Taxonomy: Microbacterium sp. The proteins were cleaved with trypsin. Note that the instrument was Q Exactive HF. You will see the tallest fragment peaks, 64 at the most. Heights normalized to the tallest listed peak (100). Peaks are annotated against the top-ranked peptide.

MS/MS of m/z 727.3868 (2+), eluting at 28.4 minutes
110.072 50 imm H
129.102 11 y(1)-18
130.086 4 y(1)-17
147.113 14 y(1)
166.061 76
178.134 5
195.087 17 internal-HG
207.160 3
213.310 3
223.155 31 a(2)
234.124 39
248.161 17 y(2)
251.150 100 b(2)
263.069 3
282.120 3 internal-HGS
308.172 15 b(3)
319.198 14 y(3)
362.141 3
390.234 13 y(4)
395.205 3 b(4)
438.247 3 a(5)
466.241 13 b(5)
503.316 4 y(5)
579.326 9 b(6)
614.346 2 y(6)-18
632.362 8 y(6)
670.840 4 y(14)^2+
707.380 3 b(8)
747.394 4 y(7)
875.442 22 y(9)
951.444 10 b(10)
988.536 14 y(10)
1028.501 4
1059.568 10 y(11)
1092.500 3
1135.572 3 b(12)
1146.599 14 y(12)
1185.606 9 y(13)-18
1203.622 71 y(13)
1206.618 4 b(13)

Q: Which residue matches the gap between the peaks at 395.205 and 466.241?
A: The distance between the peaks is 71.036, which fits the residue mass of alanine (A), 71.037.

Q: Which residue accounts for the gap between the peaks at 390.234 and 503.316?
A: The spacing comes out at 113.082. That corresponds to leucine or isoleucine (L/I), residue mass 113.084.

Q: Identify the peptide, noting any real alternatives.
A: IHGSALGADELAATK
Conf.: 99%

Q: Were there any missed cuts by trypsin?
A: None were missed.

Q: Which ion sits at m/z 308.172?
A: m/z 308.172 is assigned as b(3), that is, the first 3 residues (IHG), charge 1+.

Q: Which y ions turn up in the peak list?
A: y1, y2, y3, y4, y5, y6, y7, y9, y10, y11, y12, y13 and y14.

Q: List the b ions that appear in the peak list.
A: b2, b3, b4, b5, b6, b8, b10, b12 and b13.